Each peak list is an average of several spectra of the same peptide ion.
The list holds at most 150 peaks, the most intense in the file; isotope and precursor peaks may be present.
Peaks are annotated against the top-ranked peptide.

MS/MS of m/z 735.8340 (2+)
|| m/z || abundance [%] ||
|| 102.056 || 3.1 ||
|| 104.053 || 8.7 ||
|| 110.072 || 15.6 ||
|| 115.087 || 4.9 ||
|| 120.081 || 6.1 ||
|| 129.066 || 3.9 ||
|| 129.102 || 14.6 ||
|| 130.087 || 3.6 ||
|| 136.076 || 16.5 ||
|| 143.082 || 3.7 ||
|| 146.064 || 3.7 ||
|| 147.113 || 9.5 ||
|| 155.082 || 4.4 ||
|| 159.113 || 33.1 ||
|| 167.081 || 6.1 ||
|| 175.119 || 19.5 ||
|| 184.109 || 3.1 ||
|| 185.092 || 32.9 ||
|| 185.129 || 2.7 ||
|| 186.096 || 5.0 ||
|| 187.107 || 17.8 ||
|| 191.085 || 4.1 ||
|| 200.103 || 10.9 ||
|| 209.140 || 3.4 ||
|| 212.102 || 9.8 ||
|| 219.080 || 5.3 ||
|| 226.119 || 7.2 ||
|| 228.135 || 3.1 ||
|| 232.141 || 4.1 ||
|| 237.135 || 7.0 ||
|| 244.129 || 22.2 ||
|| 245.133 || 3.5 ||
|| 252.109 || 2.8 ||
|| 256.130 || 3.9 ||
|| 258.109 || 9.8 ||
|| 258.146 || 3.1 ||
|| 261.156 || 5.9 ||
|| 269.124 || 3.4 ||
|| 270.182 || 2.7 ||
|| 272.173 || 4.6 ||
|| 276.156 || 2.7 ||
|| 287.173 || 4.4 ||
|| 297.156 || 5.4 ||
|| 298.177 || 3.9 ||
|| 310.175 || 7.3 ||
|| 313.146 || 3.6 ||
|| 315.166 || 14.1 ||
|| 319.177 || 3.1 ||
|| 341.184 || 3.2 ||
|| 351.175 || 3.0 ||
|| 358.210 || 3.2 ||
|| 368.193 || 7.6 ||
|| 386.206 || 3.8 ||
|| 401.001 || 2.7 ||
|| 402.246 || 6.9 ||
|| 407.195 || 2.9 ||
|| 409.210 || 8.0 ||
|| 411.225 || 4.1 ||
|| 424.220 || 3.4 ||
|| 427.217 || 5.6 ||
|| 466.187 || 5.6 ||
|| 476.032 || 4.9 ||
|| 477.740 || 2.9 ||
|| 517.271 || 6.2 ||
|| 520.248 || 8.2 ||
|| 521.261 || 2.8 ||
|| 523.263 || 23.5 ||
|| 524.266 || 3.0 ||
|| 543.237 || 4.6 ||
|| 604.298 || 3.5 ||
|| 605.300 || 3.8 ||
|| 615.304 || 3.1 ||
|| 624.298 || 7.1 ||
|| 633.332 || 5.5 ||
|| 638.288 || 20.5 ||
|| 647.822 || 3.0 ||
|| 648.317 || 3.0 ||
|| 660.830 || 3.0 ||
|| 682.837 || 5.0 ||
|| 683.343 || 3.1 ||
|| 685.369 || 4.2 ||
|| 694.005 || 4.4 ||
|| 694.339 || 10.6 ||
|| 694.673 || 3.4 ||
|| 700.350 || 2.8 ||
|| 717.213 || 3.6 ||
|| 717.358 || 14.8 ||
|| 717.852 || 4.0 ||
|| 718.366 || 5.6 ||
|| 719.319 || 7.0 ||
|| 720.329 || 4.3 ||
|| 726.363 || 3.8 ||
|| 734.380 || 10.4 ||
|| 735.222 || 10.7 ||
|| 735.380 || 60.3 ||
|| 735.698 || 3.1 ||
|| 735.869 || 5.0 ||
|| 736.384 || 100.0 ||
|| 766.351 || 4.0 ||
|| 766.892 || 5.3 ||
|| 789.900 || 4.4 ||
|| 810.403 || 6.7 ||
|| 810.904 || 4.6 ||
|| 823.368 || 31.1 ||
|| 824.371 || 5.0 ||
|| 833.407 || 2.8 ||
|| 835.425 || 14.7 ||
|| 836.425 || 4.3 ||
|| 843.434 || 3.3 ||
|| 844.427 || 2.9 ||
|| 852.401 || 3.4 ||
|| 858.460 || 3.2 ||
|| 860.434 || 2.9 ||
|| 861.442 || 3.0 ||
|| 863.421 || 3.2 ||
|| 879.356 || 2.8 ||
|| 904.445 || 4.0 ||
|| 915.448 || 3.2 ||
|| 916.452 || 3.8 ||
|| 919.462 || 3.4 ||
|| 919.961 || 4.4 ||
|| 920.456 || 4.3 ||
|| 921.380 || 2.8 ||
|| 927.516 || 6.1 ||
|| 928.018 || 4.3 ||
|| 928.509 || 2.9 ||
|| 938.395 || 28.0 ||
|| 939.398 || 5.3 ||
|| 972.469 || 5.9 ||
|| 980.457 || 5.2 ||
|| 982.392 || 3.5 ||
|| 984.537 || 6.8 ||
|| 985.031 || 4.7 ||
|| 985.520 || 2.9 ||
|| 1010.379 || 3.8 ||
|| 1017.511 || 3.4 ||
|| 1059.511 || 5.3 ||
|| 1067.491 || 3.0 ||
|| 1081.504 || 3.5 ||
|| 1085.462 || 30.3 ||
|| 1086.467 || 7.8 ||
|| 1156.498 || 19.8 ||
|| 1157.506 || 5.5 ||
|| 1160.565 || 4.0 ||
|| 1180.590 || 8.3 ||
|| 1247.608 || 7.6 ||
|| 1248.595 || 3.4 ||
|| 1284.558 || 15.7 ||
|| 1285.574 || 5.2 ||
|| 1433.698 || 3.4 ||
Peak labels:
y1 +R	175.119
y4 +GQY	523.263
y5 +N[+0.9840]	638.288
y6 +Q	766.351
y7 +G	823.368
y8 +D	938.395
y9 +F	1085.462
y9(2+)	543.237
y10 +A	1156.498
y12 +GA	1284.558
b2 +SV	187.107
b3 +G	244.129
b4 +A	315.166
b5 +A	386.206
b3-H2O	226.119
b4-H2O	297.156
b5-H2O	368.193
a2	159.113
a4	287.173
a5	358.210
int. AA-CO	115.087
int. GA	129.066
int. AA	143.082
int. GAA	200.103
int. VGA	228.135
F immonium	120.081
Y immonium	136.076
b3 isotope	245.133
y4 isotope	524.266
y7 isotope	824.371
y8 isotope	939.398
y9 isotope	1086.467
y10 isotope	1157.506
y12 isotope	1285.574
Putative IDs: {"SVGAAFDGQN[+0.9840]GQYR": "near certain"}
Mods: deamidation on N10
Intensity explained: 35%
Bonds covered: 10 of 13
Source protein: Inner membrane protein YeeR (yeeR, P76361)
Location: 461-474
Stretches of unproven order: S1-V2, G11-Y13

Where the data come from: The sample was obtained from Escherichia coli. Fragmentation was carried out by HCD.